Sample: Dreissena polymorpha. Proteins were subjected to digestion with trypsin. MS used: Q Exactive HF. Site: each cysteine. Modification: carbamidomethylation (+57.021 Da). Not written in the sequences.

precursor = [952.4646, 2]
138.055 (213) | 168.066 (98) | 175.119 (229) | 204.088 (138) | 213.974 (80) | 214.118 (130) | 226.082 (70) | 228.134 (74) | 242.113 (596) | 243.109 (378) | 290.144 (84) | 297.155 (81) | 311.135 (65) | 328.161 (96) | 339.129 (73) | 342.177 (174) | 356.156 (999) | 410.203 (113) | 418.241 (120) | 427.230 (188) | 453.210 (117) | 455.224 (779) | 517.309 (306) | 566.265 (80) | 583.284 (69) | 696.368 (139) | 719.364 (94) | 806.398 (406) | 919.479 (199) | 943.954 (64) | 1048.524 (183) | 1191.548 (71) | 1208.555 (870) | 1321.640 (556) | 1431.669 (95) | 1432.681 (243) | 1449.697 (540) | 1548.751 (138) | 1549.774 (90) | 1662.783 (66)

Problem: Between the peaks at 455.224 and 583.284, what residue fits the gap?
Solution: The distance between the peaks is 128.060, which fits the residue mass of glutamine (Q), 128.059.

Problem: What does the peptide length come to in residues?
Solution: It contains 16 residues.

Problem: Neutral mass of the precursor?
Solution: M = (m/z − 1.00728) × 2 = 1902.915 Da.

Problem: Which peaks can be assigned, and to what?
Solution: {"175.119": "y1 +R", "290.144": "y2 +D", "418.241": "y3 +K", "517.309": "y4 +V", "719.364": "y6 +SD", "806.398": "y7 +S", "919.479": "y8 +I", "1048.524": "y9 +E", "1208.555": "y10 +C", "1321.640": "y11 +I", "1449.697": "y12 +Q", "1548.751": "y13 +V", "242.113": "b2 +[Acetyl]-AQ", "356.156": "b3 +N", "455.224": "b4 +V", "583.284": "b5 +Q", "696.368": "b6 +I", "1432.681": "y12-17", "339.129": "b3-17", "214.118": "a2", "328.161": "a3", "427.230": "a4", "943.954": "precursor-17^2", "228.134": "internal VQ", "243.109": "internal QN", "342.177": "internal QNV"}

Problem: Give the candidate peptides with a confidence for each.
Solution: [Acetyl]-AQNVQICEISSDVKDR
Match confidence: secure

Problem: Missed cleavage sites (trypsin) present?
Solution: Yes; the enzyme missed 1, after K14.